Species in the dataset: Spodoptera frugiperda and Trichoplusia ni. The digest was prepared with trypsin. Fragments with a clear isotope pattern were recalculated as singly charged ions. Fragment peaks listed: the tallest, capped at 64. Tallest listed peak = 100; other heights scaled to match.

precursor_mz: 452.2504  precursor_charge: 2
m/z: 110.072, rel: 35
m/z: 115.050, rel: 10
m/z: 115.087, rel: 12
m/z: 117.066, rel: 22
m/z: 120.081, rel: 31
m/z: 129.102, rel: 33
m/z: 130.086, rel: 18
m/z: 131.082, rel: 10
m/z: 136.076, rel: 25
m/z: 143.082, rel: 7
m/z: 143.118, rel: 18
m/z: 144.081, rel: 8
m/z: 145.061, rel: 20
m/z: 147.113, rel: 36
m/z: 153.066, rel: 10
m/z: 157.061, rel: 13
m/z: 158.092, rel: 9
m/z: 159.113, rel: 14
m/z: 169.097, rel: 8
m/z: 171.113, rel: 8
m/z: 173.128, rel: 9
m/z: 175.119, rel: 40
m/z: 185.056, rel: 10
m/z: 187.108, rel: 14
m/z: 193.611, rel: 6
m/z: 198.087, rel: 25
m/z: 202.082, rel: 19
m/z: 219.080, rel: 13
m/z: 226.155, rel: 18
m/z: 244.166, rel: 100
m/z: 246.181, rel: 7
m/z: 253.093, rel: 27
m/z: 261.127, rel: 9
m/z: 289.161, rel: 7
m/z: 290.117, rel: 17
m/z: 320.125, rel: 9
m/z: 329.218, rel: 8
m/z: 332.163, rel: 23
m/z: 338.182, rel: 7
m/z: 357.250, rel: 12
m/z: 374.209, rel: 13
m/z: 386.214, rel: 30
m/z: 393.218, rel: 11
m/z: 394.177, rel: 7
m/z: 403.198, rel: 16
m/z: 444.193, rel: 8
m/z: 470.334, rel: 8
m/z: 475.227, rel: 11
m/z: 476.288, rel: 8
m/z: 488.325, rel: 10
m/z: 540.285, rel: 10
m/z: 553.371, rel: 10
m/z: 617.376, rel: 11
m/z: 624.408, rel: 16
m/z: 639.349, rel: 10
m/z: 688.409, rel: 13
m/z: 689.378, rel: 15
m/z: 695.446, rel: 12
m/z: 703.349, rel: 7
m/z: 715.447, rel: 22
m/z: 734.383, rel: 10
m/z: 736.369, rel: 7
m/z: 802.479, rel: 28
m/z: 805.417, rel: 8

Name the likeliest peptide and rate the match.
{"GSAAM(ox)LLPK": "99%"}

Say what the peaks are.
117.066  a2
129.102  y1-H2O
130.086  y1-NH3
145.061  b2
147.113  y1
198.087  b3-H2O
226.155  y2-H2O
244.166  y2
290.117  internal AAM(ox)
332.163  internal AM(ox)L
357.250  y3
374.209  internal M(ox)LL
403.198  internal AAM(ox)L
470.334  y4
553.371  y5-CH4SO
617.376  y5
624.408  y6-CH4SO
688.409  y6
695.446  y7-CH4SO